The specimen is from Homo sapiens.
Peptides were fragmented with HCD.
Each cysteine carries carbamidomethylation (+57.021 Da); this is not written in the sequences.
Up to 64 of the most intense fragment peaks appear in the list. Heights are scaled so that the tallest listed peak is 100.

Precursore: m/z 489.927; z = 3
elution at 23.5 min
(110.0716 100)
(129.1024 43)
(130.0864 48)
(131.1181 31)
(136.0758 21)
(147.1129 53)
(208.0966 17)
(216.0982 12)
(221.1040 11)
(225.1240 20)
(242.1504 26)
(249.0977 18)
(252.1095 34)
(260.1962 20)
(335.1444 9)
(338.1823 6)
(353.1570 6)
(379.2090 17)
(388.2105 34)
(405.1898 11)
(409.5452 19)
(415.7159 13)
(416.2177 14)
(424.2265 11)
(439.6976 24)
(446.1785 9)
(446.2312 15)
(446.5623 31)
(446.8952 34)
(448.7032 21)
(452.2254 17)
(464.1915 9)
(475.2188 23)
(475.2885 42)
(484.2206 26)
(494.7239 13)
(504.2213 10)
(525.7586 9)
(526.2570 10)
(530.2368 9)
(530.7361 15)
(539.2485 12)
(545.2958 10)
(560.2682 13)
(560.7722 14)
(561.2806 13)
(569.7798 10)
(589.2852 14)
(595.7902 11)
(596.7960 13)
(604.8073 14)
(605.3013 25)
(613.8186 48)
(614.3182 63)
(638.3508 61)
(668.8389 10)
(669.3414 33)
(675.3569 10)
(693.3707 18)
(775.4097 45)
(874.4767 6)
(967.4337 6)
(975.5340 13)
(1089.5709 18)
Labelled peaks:
110.0716	imm H
614.3182	y11++ iso1
638.3508	y6
147.1129	y1
613.8186	y11++
130.0864	y1-NH3
775.4097	y7
129.1024	y1-H2O
475.2885	y5
252.1095	int(HN)
388.2105	y7++
669.3414	y12-NH3++
242.1504	b2
605.3013	y11-NH3++
136.0758	imm Y
225.1240	b2-NH3
260.1962	y2
409.5452	y11+++
1089.5709	y10
693.3707	b6
452.2254	int(HNTV)
379.2090	b3
604.8073	y11-H2O++
560.7722	b10-H2O++ iso1
560.2682	b10-H2O++
975.5340	y9
415.7159	b7++
216.0982	int(NT)
595.7902	b11-H2O++
526.2570	b9++ iso1
675.3569	b6-H2O
668.8389	y12-H2O++
545.2958	y10++
335.1444	int(HNT-H2O)
525.7586	b9++
353.1570	int(HNT)
874.4767	y8
338.1823	b6-H2O++
Assignment: IQHNTVHYGSALK
Confidence: confident, 99%
Modifications: none
Calculated mass: 1466.7630 Da
Share of listed intensity explained: 70%
Neutral mass: 1466.759 Da
Residues the ladder does not order: I1-Q2, S10-A11